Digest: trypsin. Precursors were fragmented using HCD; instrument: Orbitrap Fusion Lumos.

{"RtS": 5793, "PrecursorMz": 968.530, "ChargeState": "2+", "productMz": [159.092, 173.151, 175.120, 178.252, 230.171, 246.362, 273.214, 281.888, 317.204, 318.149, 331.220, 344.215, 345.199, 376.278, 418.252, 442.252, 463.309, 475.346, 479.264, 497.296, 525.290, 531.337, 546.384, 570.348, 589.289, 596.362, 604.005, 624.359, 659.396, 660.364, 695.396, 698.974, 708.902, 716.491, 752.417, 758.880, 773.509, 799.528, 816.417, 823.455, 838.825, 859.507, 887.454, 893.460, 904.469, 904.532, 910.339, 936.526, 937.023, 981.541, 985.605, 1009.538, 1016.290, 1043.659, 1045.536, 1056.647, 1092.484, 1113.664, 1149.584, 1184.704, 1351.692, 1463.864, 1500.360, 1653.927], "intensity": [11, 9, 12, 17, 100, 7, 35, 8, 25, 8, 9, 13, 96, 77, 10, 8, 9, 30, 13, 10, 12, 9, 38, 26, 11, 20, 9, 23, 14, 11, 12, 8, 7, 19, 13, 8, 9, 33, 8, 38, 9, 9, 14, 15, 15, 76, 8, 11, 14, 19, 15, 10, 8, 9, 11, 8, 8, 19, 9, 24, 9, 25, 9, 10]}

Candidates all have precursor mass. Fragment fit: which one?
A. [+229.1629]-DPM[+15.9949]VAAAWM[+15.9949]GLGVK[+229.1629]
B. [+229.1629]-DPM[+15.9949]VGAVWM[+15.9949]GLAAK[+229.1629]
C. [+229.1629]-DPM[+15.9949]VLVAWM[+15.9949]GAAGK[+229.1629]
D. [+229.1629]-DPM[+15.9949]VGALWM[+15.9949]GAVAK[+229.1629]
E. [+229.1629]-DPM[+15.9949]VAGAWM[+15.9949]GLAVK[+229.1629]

Candidate E, [+229.1629]-DPM[+15.9949]VAGAWM[+15.9949]GLAVK[+229.1629]. How many b and y ions does each candidate match? 5 for A, 5 for B, 4 for C, 6 for D and 9 for E.

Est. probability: 99%
Peaks accounted for:
mz,ion
159.092,imm(W)
230.171,tag ion
317.204,a1
318.149,int(M[+15.9949]VA)
345.199,b1
376.278,y1
442.252,b2
475.346,y2
525.290,b3-CH4SO
546.384,y3
589.289,b3
624.359,b4-CH4SO
695.396,b5-CH4SO
716.491,y5
752.417,b6-CH4SO
799.528,y6-CH4SO
816.417,b6
823.455,b7-CH4SO
887.454,b7
936.526,p-CH4SO^2
937.023,p-CH4SO^2 13C
985.605,y7-CH4SO
1009.538,b8-CH4SO
1056.647,y8-CH4SO
1113.664,y9-CH4SO
1184.704,y10-CH4SO